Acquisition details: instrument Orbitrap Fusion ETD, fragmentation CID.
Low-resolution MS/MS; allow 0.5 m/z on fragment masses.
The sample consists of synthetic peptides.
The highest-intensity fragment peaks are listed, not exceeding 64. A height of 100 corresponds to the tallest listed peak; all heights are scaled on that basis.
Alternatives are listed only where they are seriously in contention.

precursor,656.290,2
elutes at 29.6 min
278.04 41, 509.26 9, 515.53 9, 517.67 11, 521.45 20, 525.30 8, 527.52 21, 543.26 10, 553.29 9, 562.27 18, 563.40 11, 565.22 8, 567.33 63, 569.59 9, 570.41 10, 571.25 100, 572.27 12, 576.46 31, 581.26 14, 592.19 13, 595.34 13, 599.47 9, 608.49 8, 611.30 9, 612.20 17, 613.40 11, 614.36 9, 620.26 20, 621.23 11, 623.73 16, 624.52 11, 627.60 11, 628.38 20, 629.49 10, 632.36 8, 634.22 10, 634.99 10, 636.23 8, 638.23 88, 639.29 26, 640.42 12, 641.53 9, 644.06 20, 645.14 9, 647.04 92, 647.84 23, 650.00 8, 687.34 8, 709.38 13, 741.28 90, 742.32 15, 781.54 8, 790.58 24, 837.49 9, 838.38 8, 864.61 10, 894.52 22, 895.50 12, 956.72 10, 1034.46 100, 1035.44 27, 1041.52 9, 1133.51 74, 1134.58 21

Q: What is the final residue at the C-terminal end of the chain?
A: Cysteine [C].

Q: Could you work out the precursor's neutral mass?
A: Neutral mass = 2 × (m/z − 1.00728) = 1310.565 Da.

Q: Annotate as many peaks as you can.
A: 278.04 = y2, 571.25 = y5, 612.20 = b5, 741.28 = b6, 1034.46 = b9, 1133.51 = b10, 567.33 = b10++, 647.04 = precursor-H2O++, 572.27 = y5 iso1, 742.32 = b6 iso1, 1035.44 = b9 iso1, 1134.58 = b10 iso1

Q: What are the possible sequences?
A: HEMVDEPPVVC[Carbamidomethyl]
Match confidence: 0.99

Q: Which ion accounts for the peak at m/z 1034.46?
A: m/z 1034.46, ion b9, the first 9 residues (HEMVDEPPV), charge 1+.